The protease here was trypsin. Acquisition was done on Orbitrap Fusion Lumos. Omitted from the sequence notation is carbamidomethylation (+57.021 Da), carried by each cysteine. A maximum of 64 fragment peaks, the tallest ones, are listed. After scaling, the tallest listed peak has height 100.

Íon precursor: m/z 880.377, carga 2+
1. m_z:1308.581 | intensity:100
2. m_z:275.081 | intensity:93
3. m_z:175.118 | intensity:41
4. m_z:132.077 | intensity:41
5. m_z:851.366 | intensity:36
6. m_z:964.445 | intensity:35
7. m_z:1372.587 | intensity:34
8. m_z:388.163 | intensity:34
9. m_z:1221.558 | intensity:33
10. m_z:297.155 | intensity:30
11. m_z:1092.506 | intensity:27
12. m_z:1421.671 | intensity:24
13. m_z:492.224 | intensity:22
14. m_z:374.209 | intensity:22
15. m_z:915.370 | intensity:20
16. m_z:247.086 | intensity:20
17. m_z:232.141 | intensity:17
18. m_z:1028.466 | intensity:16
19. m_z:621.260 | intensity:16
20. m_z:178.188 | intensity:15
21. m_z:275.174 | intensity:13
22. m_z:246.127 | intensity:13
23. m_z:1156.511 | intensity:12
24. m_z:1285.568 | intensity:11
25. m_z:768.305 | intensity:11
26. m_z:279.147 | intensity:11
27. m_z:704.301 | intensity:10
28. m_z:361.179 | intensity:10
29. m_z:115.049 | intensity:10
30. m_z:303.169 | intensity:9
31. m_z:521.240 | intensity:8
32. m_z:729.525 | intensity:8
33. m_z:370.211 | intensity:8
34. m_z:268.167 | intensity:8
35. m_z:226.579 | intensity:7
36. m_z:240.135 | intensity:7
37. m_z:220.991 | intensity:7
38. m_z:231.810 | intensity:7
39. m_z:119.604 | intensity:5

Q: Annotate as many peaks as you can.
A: 175.12 (y1 +R), 361.18 (y3 +AD), 492.22 (y4 +M), 621.26 (y5 +E), 768.31 (y6 +M[Oxidation]), 915.37 (y7 +F), 1028.47 (y8 +L), 1156.51 (y9 +Q), 1285.57 (y10 +E), 1372.59 (y11 +S), 275.08 (b2 +NC), 388.16 (b3 +I), 704.30 (y6-CH4SO), 851.37 (y7-CH4SO), 1221.56 (y10-CH4SO), 1308.58 (y11-CH4SO), 1421.67 (y12-CH4SO), 247.09 (a2)

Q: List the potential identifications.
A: NCISEQLFM[Oxidation]EMADR
Assignment confidence: almost certain
Close rivals: none

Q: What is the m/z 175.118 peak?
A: At m/z 175.118: y1, corresponding to the last residue (R), charge 1+.

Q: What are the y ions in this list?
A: y1, y3, y4, y5, y6, y7, y8, y9, y10 and y11.

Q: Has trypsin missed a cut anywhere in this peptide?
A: No missed cleavages.